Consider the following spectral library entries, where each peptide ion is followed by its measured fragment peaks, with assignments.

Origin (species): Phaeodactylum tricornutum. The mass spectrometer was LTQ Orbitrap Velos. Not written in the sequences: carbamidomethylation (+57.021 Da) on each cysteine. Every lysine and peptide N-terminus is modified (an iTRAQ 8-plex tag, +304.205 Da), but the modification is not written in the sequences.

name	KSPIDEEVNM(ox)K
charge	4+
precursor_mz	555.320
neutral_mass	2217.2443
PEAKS
[102.055, 6] [imm(E)];
[153.106, 4];
[201.183, 8];
[219.194, 8];
[223.201, 4];
[267.680, 7] [y2-CH4SO^2];
[299.680, 6] [y2^2];
[305.204, 5];
[307.676, 10];
[316.187, 8];
[326.171, 5] [int(PID)];
[356.700, 10] [y3^2];
[365.722, 7];
[369.259, 11] [b1^2];
[403.766, 4] [b2-H2O^2];
[412.772, 20] [b2^2];
[451.315, 34] [y1];
[517.842, 23] [b4^2];
[530.558, 6];
[534.812, 4];
[535.059, 25];
[535.312, 16];
[539.318, 6] [precursor-CH4SO^4];
[539.565, 6] [precursor-CH4SO^4 M+1];
[574.852, 6];
[575.356, 41] [b5^2];
[598.351, 10] [y2];
[631.369, 6] [b6-NH3^2];
[639.876, 40] [b6^2];
[648.394, 7] [y3-CH4SO];
[690.400, 16];
[695.361, 6] [y3-NH3];
[703.898, 13];
[704.398, 100] [b7^2];
[712.394, 17] [y3];
[723.359, 5];
[730.930, 5];
[753.932, 28] [b8^2];
[762.451, 5];
[810.954, 13] [b9^2]
$$$$
Confidence: high, 99%